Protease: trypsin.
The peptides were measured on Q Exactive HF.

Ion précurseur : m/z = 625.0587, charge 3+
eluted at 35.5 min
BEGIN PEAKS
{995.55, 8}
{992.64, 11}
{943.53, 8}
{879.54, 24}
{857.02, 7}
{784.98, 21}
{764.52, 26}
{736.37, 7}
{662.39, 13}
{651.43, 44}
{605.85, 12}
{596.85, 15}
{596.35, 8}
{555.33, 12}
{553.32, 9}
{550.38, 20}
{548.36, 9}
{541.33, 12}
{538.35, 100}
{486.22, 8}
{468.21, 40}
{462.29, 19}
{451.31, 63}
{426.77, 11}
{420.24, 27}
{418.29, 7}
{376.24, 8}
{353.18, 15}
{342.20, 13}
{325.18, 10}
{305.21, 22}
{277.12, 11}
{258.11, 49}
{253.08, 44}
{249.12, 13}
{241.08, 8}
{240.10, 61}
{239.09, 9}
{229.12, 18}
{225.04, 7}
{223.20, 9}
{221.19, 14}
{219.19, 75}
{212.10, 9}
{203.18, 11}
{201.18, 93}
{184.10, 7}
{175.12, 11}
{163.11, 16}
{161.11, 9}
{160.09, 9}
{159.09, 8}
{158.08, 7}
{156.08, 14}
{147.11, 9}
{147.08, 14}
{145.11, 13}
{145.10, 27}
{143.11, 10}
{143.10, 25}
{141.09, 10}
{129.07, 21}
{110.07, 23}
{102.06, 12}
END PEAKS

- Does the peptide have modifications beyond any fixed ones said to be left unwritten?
  Yes, it bears an iTRAQ 8-plex tag on the N-terminus, an iTRAQ 8-plex tag on K2 and an iTRAQ 8-plex tag on K8.

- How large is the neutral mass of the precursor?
  Computed: 1872.154 Da. Method: (m/z − 1.00728) × 3.

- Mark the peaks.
  451.31,y1
550.38,y2
764.52,y4
420.24,b1
426.77,b2(2+)
462.29,b3(2+)
555.33,b4(2+)
605.85,b5(2+)
662.39,b6(2+)
596.85,b5-18(2+)
159.09,imm. W
305.21,tag ion

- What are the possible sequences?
  - [iTRAQ8plex]-DK[iTRAQ8plex]AWTIVK[iTRAQ8plex]: near certain

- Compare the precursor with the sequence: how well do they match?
  theoretical_mz=625.0606; error=-3.1 ppm.

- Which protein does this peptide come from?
  Putative malate dehydrogenase, cytoplasmic isoform X2 (C7M84_016800, A0A423SLW8), residues 189 to 196.

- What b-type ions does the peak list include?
  b1, b2, b3, b4, b5 and b6.